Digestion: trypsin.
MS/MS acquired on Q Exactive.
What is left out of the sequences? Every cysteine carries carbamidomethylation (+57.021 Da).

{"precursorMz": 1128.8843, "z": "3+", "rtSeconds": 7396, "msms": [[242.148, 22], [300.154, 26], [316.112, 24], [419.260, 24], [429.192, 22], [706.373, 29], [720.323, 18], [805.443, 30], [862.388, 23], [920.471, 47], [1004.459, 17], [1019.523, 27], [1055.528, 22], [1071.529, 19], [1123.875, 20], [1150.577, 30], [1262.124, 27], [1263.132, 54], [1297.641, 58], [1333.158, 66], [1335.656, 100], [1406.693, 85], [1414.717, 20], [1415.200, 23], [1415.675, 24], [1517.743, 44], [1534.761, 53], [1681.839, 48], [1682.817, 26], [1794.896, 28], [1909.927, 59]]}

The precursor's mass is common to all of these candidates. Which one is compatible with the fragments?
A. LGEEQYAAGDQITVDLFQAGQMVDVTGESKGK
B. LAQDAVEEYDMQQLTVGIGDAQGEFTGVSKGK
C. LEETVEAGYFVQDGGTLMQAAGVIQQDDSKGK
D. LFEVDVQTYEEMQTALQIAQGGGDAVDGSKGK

A, i.e. LGEEQYAAGDQITVDLFQAGQMVDVTGESKGK. Count of matched b and y ions: 20 for A, 1 for B, 1 for C and 1 for D.

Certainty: secure
Assignments: y13 at 1335.656, y14 at 1406.693, y26(2+) at 1333.158, y18 at 1909.927, y25(2+) at 1297.641, y15 at 1534.761, y16 at 1681.839, y9 at 920.471, y15-NH3 at 1517.743, y8 at 805.443, y11 at 1150.577, y7 at 706.373, y17 at 1794.896, y10 at 1019.523, y24(2+) at 1262.124, b3 at 300.154, y4 at 419.260, internal GEE at 316.112, b8 at 862.388, y20(2+) at 1055.528, internal QI at 242.148, b4 at 429.192, b6 at 720.323